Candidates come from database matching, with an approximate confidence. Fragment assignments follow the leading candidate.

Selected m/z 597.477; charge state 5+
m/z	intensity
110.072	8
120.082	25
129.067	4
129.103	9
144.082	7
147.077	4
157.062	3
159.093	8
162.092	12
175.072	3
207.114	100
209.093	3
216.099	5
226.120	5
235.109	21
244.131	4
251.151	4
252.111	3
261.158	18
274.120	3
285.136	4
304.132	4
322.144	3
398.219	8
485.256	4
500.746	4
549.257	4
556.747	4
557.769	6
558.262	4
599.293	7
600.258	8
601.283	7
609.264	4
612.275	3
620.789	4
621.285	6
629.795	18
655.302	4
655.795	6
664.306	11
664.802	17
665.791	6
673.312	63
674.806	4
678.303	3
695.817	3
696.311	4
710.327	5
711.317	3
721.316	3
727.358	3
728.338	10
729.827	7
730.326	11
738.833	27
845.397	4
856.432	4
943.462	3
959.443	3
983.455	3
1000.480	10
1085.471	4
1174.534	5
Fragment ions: 261.158 -> y2+, 398.219 -> y3+, 599.293 -> y5+, 728.338 -> y6+, 856.432 -> y7+, 943.462 -> y8+, 1000.480 -> y9+, 500.746 -> y9++, 557.769 -> y10++, 601.283 -> y11++, 629.795 -> y12++, 673.312 -> y13++, 738.833 -> y14++, 235.109 -> b2+, 322.144 -> b3+, 129.103 -> y1-H2O+, 244.131 -> y2-NH3+, 710.327 -> y6-H2O+, 711.317 -> y6-NH3+, 983.455 -> y9-NH3+, 549.257 -> y10-NH3++, 620.789 -> y12-H2O++, 621.285 -> y12-NH3++, 664.306 -> y13-H2O++, 664.802 -> y13-NH3++, 729.827 -> y14-H2O++, 730.326 -> y14-NH3++, 304.132 -> b3-H2O+, 695.817 -> b12-H2O++, 696.311 -> b12-NH3++, 207.114 -> a2+, 147.077 -> int(SS-CO), 157.062 -> int(SS-H2O), 175.072 -> int(SS), 216.099 -> int(NT), 251.151 -> int(HL), 252.111 -> int(HN), 274.120 -> int(SW), 285.136 -> int(FH), 110.072 -> immonium H, 120.082 -> immonium F, 159.093 -> immonium W
Best match: SFSSSWFHLNTNVMSGSNGSKENSHNK (near certain, 99%)
Mods: none
Monoisotopic mass: 2982.3315 Da
Backbone bonds with an ion: 14 of 26
Protein match: ADP-ribose pyrophosphatase, mitochondrial (NUDT9, Q9BW91)
Protein positions: 38-64
Organism: Homo sapiens
Measured neutral mass: 2982.349 Da

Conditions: Origin (species): Homo sapiens. The data were collected using HCD fragmentation.